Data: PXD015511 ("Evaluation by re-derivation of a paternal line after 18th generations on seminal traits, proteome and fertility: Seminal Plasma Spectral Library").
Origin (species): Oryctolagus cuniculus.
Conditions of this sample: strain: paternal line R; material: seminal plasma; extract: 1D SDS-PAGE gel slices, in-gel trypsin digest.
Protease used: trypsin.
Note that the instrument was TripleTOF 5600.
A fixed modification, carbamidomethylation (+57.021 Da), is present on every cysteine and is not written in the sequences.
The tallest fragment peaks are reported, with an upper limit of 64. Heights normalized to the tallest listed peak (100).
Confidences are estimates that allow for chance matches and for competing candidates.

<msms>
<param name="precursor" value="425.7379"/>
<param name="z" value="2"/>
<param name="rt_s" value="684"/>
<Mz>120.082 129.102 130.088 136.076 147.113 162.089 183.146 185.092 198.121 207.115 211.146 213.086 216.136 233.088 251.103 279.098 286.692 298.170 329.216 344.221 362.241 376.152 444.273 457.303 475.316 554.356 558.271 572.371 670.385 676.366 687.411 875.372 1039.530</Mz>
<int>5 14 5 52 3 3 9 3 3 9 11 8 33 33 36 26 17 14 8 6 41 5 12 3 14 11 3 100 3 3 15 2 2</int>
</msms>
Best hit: YDPISKK, probability 0.98
Modified residues: none
Mass error: +1.9 ppm
Backbone bonds with an ion: 5 of 6
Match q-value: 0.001
Species: Oryctolagus cuniculus
Measured neutral mass: 849.461 Da
Order taken from the database: S5-K6
Ions assigned: 147.113 -> y1 | 362.241 -> y3 | 475.316 -> y4 | 572.371 -> y5 | 286.692 -> y5 2+ | 687.411 -> y6 | 279.098 -> b2 | 376.152 -> b3 | 129.102 -> y1-H2O | 130.088 -> y1-NH3 | 670.385 -> y6-NH3 | 251.103 -> a2 | 185.092 -> DP-CO internal | 211.146 -> PI internal | 213.086 -> DP internal | 216.136 -> SK internal | 329.216 -> ISK internal | 136.076 -> immonium Y